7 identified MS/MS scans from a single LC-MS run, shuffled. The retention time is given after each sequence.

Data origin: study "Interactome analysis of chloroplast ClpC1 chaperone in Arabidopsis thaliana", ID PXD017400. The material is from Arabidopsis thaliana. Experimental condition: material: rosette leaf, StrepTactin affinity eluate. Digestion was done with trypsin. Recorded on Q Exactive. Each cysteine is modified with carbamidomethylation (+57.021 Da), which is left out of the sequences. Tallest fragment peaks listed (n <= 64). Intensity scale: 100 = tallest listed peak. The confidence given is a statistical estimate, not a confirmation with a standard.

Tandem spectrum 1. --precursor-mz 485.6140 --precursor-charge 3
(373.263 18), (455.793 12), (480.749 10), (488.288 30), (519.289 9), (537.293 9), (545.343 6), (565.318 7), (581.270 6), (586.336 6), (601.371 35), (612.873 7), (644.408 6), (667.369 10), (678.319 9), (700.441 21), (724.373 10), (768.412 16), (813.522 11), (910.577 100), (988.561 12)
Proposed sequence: TEEGKPLVLDVVR
Reliability: confident
Assigned peaks:
(373.263 18) ?, (455.793 12) y_8²⁺, (480.749 10) ?, (488.288 30) y_4, (519.289 9) ?, (537.293 9) ?, (545.343 6) ?, (565.318 7) ?, (581.270 6) ?, (586.336 6) ?, (601.371 35) y_5, (612.873 7) y_11²⁺, (644.408 6) ?, (667.369 10) ?, (678.319 9) ?, (700.441 21) y_6, (724.373 10) ?, (768.412 16) ?, (813.522 11) y_7, (910.577 100) y_8, (988.561 12) ?
Retention time: 26.3 min

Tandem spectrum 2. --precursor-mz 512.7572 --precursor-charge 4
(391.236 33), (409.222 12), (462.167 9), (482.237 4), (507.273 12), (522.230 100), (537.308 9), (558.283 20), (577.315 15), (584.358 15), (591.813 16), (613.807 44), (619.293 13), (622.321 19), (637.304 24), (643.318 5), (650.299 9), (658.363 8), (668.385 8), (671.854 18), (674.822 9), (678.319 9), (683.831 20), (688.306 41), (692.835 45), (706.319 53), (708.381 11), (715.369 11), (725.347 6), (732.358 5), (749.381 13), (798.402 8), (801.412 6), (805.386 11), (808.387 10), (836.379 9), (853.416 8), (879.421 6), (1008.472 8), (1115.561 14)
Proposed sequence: RYSDPSVQADKSHWPFK
Reliability: confident
Assigned peaks:
(391.236 33) y_3, (409.222 12) ?, (462.167 9) ?, (482.237 4) ?, (507.273 12) ?, (522.230 100) b_4, (537.308 9) ?, (558.283 20) y_9²⁺, (577.315 15) y_4, (584.358 15) ?, (591.813 16) ?, (613.807 44) y_10-NH3²⁺, (619.293 13) b_5, (622.321 19) y_10²⁺, (637.304 24) ?, (643.318 5) ?, (650.299 9) ?, (658.363 8) ?, (668.385 8) ?, (671.854 18) y_11²⁺, (674.822 9) ?, (678.319 9) ?, (683.831 20) ?, (688.306 41) b_6-H2O, (692.835 45) ?, (706.319 53) b_6, (708.381 11) ?, (715.369 11) y_12²⁺, (725.347 6) ?, (732.358 5) ?, (749.381 13) ?, (798.402 8) ?, (801.412 6) y_6, (805.386 11) b_7, (808.387 10) ?, (836.379 9) ?, (853.416 8) ?, (879.421 6) ?, (1008.472 8) ?, (1115.561 14) y_9
Retention time: 23.2 min

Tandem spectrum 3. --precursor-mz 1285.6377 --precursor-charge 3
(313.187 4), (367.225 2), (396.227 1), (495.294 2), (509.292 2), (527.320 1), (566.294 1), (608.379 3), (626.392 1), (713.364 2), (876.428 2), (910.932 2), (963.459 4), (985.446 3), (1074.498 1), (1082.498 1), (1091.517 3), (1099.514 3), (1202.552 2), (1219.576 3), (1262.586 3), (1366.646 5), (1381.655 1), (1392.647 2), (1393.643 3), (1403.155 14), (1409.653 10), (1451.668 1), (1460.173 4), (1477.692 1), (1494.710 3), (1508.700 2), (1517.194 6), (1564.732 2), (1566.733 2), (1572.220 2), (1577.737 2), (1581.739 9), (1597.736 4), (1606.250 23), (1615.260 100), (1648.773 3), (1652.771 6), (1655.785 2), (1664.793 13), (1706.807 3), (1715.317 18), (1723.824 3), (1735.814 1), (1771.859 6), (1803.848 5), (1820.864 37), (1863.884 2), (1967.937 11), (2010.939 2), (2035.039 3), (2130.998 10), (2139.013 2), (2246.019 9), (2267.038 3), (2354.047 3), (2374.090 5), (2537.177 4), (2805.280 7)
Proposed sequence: LAQITVPVNNPGNYKDYFPAASQFQQSYFNGFTK
Reliability: confident
Assigned peaks:
(313.187 4) b_3, (367.225 2) ?, (396.227 1) ?, (495.294 2) ?, (509.292 2) ?, (527.320 1) b_5, (566.294 1) y_5, (608.379 3) b_6-H2O, (626.392 1) b_6, (713.364 2) y_6, (876.428 2) y_7, (910.932 2) y_16²⁺, (963.459 4) y_8, (985.446 3) ?, (1074.498 1) y_9-NH3, (1082.498 1) ?, (1091.517 3) y_9, (1099.514 3) ?, (1202.552 2) y_10-NH3, (1219.576 3) y_10, (1262.586 3) ?, (1366.646 5) y_11, (1381.655 1) ?, (1392.647 2) ?, (1393.643 3) ?, (1403.155 14) y_24²⁺, (1409.653 10) ?, (1451.668 1) y_25-NH3²⁺, (1460.173 4) y_25²⁺, (1477.692 1) ?, (1494.710 3) y_12, (1508.700 2) ?, (1517.194 6) y_26²⁺, (1564.732 2) ?, (1566.733 2) y_27²⁺, (1572.220 2) ?, (1577.737 2) ?, (1581.739 9) y_13, (1597.736 4) ?, (1606.250 23) y_28-H2O²⁺, (1615.260 100) y_28²⁺, (1648.773 3) ?, (1652.771 6) y_14, (1655.785 2) y_29-H2O²⁺, (1664.793 13) y_29²⁺, (1706.807 3) ?, (1715.317 18) y_30²⁺, (1723.824 3) y_15, (1735.814 1) ?, (1771.859 6) y_31²⁺, (1803.848 5) y_16-NH3, (1820.864 37) y_16, (1863.884 2) ?, (1967.937 11) y_17, (2010.939 2) ?, (2035.039 3) b_18, (2130.998 10) y_18, (2139.013 2) ?, (2246.019 9) y_19, (2267.038 3) ?, (2354.047 3) ?, (2374.090 5) ?, (2537.177 4) y_21, (2805.280 7) y_24
Retention time: 42.5 min

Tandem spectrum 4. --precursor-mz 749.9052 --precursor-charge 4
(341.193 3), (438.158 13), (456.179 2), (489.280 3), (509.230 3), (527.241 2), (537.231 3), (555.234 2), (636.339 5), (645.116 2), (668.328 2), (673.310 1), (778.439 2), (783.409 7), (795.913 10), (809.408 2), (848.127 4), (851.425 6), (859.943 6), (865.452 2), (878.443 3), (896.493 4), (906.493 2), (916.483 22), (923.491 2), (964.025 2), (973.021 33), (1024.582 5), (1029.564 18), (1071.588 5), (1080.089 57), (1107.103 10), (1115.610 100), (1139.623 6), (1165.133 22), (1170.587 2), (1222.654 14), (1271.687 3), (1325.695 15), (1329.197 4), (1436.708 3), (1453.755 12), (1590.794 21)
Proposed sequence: VIEGGPDVATILLQHQWDKIFFTGSPK
Reliability: confident
Assigned peaks:
(341.193 3) ?, (438.158 13) ?, (456.179 2) ?, (489.280 3) ?, (509.230 3) ?, (527.241 2) ?, (537.231 3) ?, (555.234 2) ?, (636.339 5) y_6, (645.116 2) ?, (668.328 2) b_7, (673.310 1) ?, (778.439 2) ?, (783.409 7) y_7, (795.913 10) y_13²⁺, (809.408 2) ?, (848.127 4) ?, (851.425 6) y_14-NH3²⁺, (859.943 6) y_14²⁺, (865.452 2) ?, (878.443 3) ?, (896.493 4) y_8, (906.493 2) ?, (916.483 22) y_15²⁺, (923.491 2) ?, (964.025 2) y_16-H2O²⁺, (973.021 33) y_16²⁺, (1024.582 5) y_9, (1029.564 18) y_17²⁺, (1071.588 5) y_18-NH3²⁺, (1080.089 57) y_18²⁺, (1107.103 10) y_19-NH3²⁺, (1115.610 100) y_19²⁺, (1139.623 6) y_10, (1165.133 22) y_20²⁺, (1170.587 2) ?, (1222.654 14) y_21²⁺, (1271.687 3) ?, (1325.695 15) y_11, (1329.197 4) ?, (1436.708 3) y_12-NH3, (1453.755 12) y_12, (1590.794 21) y_13
Retention time: 45.1 min

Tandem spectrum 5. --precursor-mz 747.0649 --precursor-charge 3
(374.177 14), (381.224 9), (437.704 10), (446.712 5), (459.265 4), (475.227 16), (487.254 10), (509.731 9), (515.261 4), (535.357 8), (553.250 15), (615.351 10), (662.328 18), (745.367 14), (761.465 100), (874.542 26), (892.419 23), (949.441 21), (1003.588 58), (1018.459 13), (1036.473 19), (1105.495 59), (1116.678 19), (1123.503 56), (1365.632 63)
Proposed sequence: RPSSSFTEGSSIEIPEFLKK
Reliability: confident
Assigned peaks:
(374.177 14) ?, (381.224 9) ?, (437.704 10) b_8-H2O²⁺, (446.712 5) b_8²⁺, (459.265 4) ?, (475.227 16) b_9²⁺, (487.254 10) int. IPEF, (509.731 9) b_10-H2O²⁺, (515.261 4) b_5, (535.357 8) y_4, (553.250 15) b_11-H2O²⁺, (615.351 10) int. PEFLK, (662.328 18) b_6, (745.367 14) b_7-H2O, (761.465 100) y_6, (874.542 26) y_7, (892.419 23) b_8, (949.441 21) b_9, (1003.588 58) y_8, (1018.459 13) b_10-H2O, (1036.473 19) b_10, (1105.495 59) b_11-H2O, (1116.678 19) y_9, (1123.503 56) b_11, (1365.632 63) b_13
Retention time: 31.8 min

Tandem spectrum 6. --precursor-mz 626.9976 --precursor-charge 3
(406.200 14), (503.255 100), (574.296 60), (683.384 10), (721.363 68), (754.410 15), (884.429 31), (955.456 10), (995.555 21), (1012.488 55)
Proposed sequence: VGGELLNALGAYFAPSSGR
Reliability: confident
Assigned peaks:
(406.200 14) y_4, (503.255 100) y_5, (574.296 60) y_6, (683.384 10) ?, (721.363 68) y_7, (754.410 15) b_8, (884.429 31) y_8, (955.456 10) y_9, (995.555 21) b_11, (1012.488 55) y_10
Retention time: 45.0 min

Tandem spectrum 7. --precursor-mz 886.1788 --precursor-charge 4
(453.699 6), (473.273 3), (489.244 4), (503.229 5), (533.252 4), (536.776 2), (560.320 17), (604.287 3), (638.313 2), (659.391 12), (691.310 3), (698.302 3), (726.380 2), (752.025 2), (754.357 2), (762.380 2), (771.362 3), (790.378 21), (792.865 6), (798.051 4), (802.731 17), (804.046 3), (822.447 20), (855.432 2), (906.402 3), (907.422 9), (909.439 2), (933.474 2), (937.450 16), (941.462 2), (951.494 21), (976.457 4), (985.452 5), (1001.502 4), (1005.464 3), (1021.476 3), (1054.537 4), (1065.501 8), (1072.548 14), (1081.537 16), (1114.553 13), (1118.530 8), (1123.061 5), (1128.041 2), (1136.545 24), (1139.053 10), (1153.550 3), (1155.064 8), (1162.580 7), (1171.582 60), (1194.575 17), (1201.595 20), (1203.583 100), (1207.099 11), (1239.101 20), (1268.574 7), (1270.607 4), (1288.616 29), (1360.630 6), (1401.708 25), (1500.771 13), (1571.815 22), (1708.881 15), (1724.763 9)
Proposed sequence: GKGM(ox)VDSVFQAPM(ox)GTGTHHAVLSSYEYVSQGLR
Reliability: confident
Assigned peaks:
(453.699 6) ?, (473.273 3) ?, (489.244 4) b_5, (503.229 5) ?, (533.252 4) b_10²⁺, (536.776 2) ?, (560.320 17) y_5, (604.287 3) b_6, (638.313 2) ?, (659.391 12) y_6, (691.310 3) b_7, (698.302 3) ?, (726.380 2) b_8-CH4SO, (752.025 2) b_22³⁺, (754.357 2) ?, (762.380 2) a_8, (771.362 3) ?, (790.378 21) b_8, (792.865 6) ?, (798.051 4) ?, (802.731 17) y_22³⁺, (804.046 3) ?, (822.447 20) y_7, (855.432 2) ?, (906.402 3) ?, (907.422 9) b_26³⁺, (909.439 2) ?, (933.474 2) y_8-H2O, (937.450 16) b_9, (941.462 2) ?, (951.494 21) y_8, (976.457 4) ?, (985.452 5) ?, (1001.502 4) ?, (1005.464 3) ?, (1021.476 3) b_20²⁺, (1054.537 4) ?, (1065.501 8) b_10, (1072.548 14) y_20-H2O²⁺, (1081.537 16) y_20²⁺, (1114.553 13) y_9, (1118.530 8) b_11-H2O, (1123.061 5) y_21-CH4SO²⁺, (1128.041 2) ?, (1136.545 24) b_11, (1139.053 10) ?, (1153.550 3) ?, (1155.064 8) y_21²⁺, (1162.580 7) ?, (1171.582 60) y_22-CH4SO²⁺, (1194.575 17) y_22-H2O²⁺, (1201.595 20) y_10, (1203.583 100) y_22²⁺, (1207.099 11) y_23-CH4SO²⁺, (1239.101 20) y_23²⁺, (1268.574 7) ?, (1270.607 4) y_11-H2O, (1288.616 29) y_11, (1360.630 6) b_26²⁺, (1401.708 25) y_12, (1500.771 13) y_13, (1571.815 22) y_14, (1708.881 15) y_15, (1724.763 9) ?
Retention time: 30.9 min